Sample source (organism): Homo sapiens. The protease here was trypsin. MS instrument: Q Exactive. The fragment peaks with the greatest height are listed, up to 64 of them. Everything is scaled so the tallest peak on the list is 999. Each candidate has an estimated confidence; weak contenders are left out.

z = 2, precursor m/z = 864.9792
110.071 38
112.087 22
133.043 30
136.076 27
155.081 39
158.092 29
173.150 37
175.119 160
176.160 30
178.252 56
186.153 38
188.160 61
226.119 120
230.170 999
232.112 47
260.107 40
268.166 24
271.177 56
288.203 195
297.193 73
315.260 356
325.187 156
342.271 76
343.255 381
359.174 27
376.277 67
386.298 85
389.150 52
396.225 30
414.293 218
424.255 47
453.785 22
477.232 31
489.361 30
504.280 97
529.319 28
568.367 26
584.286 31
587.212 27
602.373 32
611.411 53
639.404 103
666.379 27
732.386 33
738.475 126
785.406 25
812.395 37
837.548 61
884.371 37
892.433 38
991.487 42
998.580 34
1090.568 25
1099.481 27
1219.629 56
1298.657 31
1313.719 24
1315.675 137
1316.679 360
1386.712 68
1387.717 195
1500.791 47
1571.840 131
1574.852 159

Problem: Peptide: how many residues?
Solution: Its length is 14 residues.

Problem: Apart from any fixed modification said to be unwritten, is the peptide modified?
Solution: Yes, this peptide has a TMT 6/10/11-plex tag on the N-terminus and carbamidomethylation on C8.

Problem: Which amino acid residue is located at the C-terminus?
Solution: Residue: arginine (R).

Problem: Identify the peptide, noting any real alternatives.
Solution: (tmt)-IAPGAVVC(cam)VESEIR
Posterior probability: 99%

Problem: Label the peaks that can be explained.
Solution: 112.087 = immonium R-NH3 | 133.043 = immonium C(cam) | 158.092 = y1-NH3 | 175.119 = y1 | 226.119 = int. APG | 230.170 = cleaved tag | 271.177 = y2-NH3 | 288.203 = y2 | 315.260 = a1 | 325.187 = int. PGAV | 343.255 = b1 | 359.174 = int. VVC(cam) | 386.298 = a2 | 389.150 = int. C(cam)VE | 414.293 = b2 | 424.255 = int. PGAVV | 504.280 = y4 | 568.367 = b4 | 584.286 = int. PGAVVC(cam) | 611.411 = a5 | 639.404 = b5 | 732.386 = y6 | 738.475 = b6 | 837.548 = b7 | 892.433 = y7 | 991.487 = y8 | 1090.568 = y9 | 1298.657 = y12-NH3 | 1315.675 = y12 | 1386.712 = y13

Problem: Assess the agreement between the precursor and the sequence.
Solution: Compared with the calculated m/z (864.9794), the error amounts to -0.3 ppm.

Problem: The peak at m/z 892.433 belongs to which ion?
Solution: Assignment for m/z 892.433: y7, i.e. the last 7 residues (CVESEIR), charge 1+.

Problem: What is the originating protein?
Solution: Dynactin subunit 6 (DCTN6, O00399), residues 11 to 24.